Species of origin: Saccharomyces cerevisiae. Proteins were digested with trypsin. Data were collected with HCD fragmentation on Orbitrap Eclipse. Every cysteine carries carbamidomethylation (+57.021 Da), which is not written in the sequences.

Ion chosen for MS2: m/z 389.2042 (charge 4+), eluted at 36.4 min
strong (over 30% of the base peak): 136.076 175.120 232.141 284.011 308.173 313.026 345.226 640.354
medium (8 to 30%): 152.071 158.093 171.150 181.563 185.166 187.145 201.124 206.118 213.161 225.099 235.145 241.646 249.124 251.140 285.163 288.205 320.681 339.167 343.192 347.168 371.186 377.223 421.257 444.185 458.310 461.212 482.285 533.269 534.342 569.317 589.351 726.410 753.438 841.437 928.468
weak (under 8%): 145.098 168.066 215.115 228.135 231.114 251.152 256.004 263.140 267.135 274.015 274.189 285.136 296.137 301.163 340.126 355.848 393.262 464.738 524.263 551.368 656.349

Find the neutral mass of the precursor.
Evaluating 4 × (m/z − 1.00728) gives 1552.788 Da.

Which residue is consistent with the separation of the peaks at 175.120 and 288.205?
Observed difference: 113.085. Matching residue: leucine or isoleucine (L/I). Residue mass: 113.084.

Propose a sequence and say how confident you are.
IVEFHSDHMK[+42.0106]IR
Certainty: confident, 99%

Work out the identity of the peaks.
158.09	y1-NH3+
175.12	y1+
185.17	a2+
213.16	b2+
288.21	y2+
340.13	int(HSD)
355.85	y8+++
458.31	y3+
464.74	y7++
524.26	y8-H2O++
533.27	y8++
589.35	y4+
726.41	y5+
841.44	y6+
928.47	y7+

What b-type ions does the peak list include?
b2.

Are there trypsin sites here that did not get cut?
Missed sites: 0.